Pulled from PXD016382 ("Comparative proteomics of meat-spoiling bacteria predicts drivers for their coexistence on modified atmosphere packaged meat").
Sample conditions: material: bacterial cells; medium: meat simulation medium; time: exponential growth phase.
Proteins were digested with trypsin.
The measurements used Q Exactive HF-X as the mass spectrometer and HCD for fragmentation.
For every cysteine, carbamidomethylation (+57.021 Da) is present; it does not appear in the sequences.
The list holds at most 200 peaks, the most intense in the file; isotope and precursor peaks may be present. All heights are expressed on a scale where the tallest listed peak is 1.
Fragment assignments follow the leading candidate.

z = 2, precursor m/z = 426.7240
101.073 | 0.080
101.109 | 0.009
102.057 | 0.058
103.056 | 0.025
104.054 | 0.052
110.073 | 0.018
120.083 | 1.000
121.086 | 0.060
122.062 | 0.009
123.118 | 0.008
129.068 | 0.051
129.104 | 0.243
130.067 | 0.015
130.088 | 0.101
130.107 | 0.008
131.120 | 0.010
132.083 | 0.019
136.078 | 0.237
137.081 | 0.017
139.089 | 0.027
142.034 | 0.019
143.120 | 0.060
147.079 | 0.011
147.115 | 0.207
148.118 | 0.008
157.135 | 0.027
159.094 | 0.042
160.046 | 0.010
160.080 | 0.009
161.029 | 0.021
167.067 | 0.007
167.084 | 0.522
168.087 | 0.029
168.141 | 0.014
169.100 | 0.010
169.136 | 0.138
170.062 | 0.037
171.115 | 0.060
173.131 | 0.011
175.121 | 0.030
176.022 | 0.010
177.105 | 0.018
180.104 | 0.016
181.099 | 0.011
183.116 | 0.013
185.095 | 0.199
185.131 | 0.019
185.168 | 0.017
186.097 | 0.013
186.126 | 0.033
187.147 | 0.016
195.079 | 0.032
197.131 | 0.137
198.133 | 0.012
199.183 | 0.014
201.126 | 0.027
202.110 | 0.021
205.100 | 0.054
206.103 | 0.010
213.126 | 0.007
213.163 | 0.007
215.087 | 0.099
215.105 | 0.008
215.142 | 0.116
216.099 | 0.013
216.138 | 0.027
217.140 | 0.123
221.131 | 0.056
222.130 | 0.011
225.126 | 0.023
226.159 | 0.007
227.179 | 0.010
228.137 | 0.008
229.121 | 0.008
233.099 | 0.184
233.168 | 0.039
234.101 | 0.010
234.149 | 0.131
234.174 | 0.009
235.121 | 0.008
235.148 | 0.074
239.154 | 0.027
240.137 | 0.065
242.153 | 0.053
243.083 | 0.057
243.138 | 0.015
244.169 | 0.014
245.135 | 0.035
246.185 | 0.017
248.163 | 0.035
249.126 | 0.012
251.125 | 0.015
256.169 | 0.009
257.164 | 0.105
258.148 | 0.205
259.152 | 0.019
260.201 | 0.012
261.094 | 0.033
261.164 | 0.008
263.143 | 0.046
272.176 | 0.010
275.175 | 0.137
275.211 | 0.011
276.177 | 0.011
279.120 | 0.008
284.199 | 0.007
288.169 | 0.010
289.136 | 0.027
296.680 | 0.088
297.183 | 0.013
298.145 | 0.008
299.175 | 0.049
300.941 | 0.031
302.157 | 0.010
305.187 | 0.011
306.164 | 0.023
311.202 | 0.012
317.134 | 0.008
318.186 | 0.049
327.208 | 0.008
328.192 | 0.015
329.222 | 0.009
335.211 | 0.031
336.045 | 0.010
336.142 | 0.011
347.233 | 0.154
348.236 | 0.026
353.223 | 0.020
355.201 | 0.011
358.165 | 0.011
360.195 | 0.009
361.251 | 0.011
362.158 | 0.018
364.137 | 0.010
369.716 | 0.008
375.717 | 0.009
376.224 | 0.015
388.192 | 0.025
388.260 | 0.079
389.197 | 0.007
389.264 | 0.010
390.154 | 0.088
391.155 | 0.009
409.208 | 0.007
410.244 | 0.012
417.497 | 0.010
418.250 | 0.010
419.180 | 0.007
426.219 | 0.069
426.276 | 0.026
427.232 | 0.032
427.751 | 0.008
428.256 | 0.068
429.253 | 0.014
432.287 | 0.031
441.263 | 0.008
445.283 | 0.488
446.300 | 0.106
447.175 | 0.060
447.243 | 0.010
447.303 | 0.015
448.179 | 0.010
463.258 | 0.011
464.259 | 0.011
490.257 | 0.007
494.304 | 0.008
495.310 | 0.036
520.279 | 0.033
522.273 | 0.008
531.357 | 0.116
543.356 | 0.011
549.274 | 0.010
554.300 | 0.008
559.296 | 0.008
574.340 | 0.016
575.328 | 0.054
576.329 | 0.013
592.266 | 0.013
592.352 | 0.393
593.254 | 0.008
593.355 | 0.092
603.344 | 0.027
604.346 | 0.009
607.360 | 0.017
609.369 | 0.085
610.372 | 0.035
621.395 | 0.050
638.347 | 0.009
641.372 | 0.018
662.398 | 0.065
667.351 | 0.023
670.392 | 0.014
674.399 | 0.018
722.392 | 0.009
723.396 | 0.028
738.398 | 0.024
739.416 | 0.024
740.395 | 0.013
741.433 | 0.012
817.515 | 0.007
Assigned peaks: 147.115 y(1), 275.175 y(2), 388.260 y(3), 445.283 y(4), 592.352 y(5), 296.680 y(5)^2, 723.396 y(6), 261.094 b(2), 129.104 y(1)-18, 130.088 y(1)-17, 257.164 y(2)-18, 258.148 y(2)-17, 575.328 y(5)-17, 288.169 y(5)-17^2, 243.083 b(2)-18, 390.154 b(3)-18, 447.175 b(4)-18, 102.057 a(1), 233.099 a(2), 143.120 int. GL-28, 171.115 int. GL, 177.105 int. FG-28, 205.100 int. FG, 242.153 int. LQ, 251.125 int. MF-28, 279.120 int. MF, 299.175 int. GLQ, 318.186 int. FGL, 336.142 int. MFG, 101.073 immonium Q, 101.109 immonium K, 104.054 immonium M, 120.083 immonium F, 121.086 immonium F+i, 130.107 y(1)-18+i, 148.118 y(1)+i, 206.103 int. FG+i, 234.101 a(2)+i, 259.152 y(2)-17+i, 276.177 y(2)+i, 297.183 y(5)^2+i, 389.264 y(3)+i, 391.155 b(3)-18+i, 448.179 b(4)-18+i, 576.329 y(5)-17+i, 593.355 y(5)+i
Leading candidate: EMFGLQK
Match probability: 0.99
Alternatives: -
Calculated monoisotopic mass: 851.4211 Da; Precursor error: +14.4 ppm; Matched intensity: 48%; Protein's organism: Carnobacterium divergens; Neutral mass: 851.433 Da